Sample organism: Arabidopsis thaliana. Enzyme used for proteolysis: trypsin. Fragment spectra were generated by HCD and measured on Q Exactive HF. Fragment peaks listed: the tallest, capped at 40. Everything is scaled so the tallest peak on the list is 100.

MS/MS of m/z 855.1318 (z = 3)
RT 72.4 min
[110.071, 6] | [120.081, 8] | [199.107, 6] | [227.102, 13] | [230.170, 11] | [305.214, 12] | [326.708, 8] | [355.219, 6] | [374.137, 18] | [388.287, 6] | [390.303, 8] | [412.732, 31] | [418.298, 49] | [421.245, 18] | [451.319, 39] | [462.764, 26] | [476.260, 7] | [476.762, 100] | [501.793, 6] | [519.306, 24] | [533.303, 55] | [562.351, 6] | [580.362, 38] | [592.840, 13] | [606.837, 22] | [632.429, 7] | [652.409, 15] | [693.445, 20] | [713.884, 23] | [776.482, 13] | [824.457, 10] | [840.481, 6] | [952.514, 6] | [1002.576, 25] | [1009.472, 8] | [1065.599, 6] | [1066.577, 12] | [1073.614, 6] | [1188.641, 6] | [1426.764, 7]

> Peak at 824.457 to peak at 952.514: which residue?
Between the peaks lies a gap of 128.057, matching glutamine (Q), for which the residue mass is 128.059.

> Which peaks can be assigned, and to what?
| m/z | ion |
|---|---|
| 451.319 | y1 |
| 580.362 | y2 |
| 693.445 | y3 |
| 840.481 | y4 |
| 1066.577 | y6 |
| 418.298 | b1 |
| 652.409 | b3 |
| 326.708 | b3++ |
| 355.219 | b4++ |
| 824.457 | b5 |
| 412.732 | b5++ |
| 952.514 | b6 |
| 476.762 | b6++ |
| 1065.599 | b7 |
| 533.303 | b7++ |
| 606.837 | b8++ |
| 1426.764 | b10 |
| 713.884 | b10++ |
| 562.351 | y2-H2O |
| 776.482 | y4-CH4SO |
| 476.260 | y5-H2O++ |
| 1002.576 | y6-CH4SO |
| 1073.614 | y7-CH4SO |
| 1188.641 | y8-CH4SO |
| 390.303 | a1 |
| 199.107 | internal PE-CO |
| 227.102 | internal PE |
| 374.137 | internal PEM(ox) |
| 110.071 | Imm-H |
| 120.081 | Imm-F |
| 305.214 | cleaved tag |

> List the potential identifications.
{"(tmtpro)-LPHGDQLFVDAPEM(ox)IEK(tmtpro)": "99%"}

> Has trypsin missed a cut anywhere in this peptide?
Zero.

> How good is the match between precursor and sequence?
+3.4 ppm, based on a calculated m/z of 855.1289.